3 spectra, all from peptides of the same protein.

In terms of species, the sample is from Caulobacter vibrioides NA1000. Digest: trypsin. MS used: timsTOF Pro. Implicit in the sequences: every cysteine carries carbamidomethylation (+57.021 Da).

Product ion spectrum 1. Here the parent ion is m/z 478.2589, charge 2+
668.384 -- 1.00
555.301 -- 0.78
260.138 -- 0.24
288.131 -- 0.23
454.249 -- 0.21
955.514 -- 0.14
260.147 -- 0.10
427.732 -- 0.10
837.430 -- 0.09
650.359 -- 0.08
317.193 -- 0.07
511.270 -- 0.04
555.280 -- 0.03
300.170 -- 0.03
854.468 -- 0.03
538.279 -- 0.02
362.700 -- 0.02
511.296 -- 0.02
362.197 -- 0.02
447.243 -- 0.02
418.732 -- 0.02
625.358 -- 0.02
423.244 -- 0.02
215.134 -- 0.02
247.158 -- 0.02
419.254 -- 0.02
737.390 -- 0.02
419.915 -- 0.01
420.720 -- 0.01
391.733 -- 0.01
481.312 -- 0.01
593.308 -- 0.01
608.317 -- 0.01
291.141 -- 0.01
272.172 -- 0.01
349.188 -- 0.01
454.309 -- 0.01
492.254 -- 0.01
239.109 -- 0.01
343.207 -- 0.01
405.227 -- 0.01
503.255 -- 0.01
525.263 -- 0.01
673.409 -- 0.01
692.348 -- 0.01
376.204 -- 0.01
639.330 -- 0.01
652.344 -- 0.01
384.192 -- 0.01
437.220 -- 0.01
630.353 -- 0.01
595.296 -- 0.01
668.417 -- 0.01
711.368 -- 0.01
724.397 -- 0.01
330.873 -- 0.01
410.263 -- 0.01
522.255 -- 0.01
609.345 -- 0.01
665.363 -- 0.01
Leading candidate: TWITHAAR
Confidence: near certain
Other contenders: none
Annotated peaks: a2+ 260.14; b2+ 288.13; y3-NH3+ 300.17; y3+ 317.19; y7-H2O++ 418.73; y7++ 427.73; y4-NH3+ 437.22; y4+ 454.25; y5-NH3+ 538.28; y5+ 555.30; b5+ 639.33; y6+ 668.38; b6-H2O+ 692.35; y7-NH3+ 837.43; y7+ 854.47; precursor+ 955.51

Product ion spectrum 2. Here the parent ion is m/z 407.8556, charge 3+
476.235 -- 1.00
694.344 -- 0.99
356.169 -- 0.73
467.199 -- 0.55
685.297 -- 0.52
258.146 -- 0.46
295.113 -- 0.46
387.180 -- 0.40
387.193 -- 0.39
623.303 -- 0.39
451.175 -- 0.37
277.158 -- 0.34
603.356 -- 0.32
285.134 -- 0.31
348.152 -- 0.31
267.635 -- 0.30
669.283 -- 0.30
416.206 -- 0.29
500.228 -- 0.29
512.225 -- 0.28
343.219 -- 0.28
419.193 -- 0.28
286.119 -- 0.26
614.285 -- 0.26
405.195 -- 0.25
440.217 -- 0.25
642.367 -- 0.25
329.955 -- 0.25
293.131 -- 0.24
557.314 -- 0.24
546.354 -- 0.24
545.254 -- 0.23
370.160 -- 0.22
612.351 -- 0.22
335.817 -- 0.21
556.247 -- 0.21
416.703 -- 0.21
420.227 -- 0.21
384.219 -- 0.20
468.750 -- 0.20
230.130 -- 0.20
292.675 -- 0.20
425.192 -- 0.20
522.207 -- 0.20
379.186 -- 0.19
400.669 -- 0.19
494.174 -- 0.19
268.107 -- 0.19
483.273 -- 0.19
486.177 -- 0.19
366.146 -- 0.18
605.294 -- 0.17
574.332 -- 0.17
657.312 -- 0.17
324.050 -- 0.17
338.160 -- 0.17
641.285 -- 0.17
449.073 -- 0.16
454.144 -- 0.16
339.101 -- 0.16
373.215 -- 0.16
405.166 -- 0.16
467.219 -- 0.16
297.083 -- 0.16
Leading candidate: DQFHAFAEEK
Confidence: near certain
Other contenders: none
Annotated peaks: y2-H2O+ 258.15; internal-FHA 356.17; y3-H2O+ 387.19; b7-NH3++ 400.67; y3+ 405.20; y7++ 416.21; internal-AFAE 419.19; y4+ 476.24; y9-NH3++ 545.25; y5-H2O+ 605.29; y5+ 623.30; y6+ 694.34

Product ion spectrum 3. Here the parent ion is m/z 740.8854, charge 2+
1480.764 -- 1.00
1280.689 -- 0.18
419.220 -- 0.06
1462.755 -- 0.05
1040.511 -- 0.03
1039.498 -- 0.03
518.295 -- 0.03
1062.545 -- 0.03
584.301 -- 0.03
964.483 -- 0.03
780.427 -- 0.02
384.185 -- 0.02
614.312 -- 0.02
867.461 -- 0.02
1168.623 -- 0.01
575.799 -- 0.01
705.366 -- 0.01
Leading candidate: AELKGDSYVVTGNK
Confidence: near certain
Other contenders: none
Annotated peaks: y4+ 419.22; y5+ 518.30; y11-NH3++ 575.80; y11++ 584.30; b6+ 614.31; y13++ 705.37; y7+ 780.43; y8+ 867.46; y9-H2O+ 964.48; y10+ 1039.50; b10+ 1062.55; y12+ 1280.69; precursor+ 1480.76

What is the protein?
Acyl-CoA dehydrogenase (CCNA_03184, A0A0H3CAZ0).

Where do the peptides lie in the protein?
DQFHAFAEEK (186-195), AELKGDSYVVTGNK (313-326), TWITHAAR (327-334).

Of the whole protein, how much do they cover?
Out of 564 residues, 32; that is 6%.